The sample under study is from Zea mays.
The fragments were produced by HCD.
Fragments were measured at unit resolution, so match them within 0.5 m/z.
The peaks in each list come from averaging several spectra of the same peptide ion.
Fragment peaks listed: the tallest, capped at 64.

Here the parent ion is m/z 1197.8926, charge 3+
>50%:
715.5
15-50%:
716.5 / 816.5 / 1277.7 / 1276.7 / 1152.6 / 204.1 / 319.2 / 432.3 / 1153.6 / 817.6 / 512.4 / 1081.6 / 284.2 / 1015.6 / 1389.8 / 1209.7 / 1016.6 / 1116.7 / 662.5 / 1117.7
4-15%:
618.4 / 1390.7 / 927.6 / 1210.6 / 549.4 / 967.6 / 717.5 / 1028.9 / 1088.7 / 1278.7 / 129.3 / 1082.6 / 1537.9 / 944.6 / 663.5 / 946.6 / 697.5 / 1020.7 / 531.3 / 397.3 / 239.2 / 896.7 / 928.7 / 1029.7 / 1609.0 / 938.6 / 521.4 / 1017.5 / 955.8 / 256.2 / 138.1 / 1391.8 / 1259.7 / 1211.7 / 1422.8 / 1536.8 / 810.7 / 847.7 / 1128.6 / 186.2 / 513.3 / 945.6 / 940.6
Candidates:
* HTGPGVLSM[Oxidation]ANAGPDTNGSQFFIC[Carbamidomethyl]TAQTPWLDGK (99%)
Molecular formula: C156H235N43O51S2
Theoretical neutral mass: 3590.6559 Da
Bond coverage: 21 of 33
What each peak is: 204.1 y2, 319.2 y3, 432.3 y4, 618.4 y5, 715.5 y6, 816.5 y7, 944.6 y8, 1015.6 y9, 1116.7 y10, 1276.7 y11, 1389.8 y12, 1536.8 y13, 239.2 b2, 549.4 b6, 662.5 b7, 896.7 b9, 967.6 b10, 1081.6 b11, 1152.6 b12, 1209.7 b13, 847.7 b18^2, 1028.9 b21^2, 186.2 y2-H2O, 697.5 y6-H2O, 927.6 y8-NH3, 1259.7 y11-NH3, 531.3 b6-H2O, 521.4 a6, 716.5 y6 isotope, 817.6 y7 isotope, 928.7 y8-NH3 isotope, 945.6 y8 isotope, 1082.6 b11 isotope, 1153.6 b12 isotope, 1210.6 b13 isotope, 1390.7 y12 isotope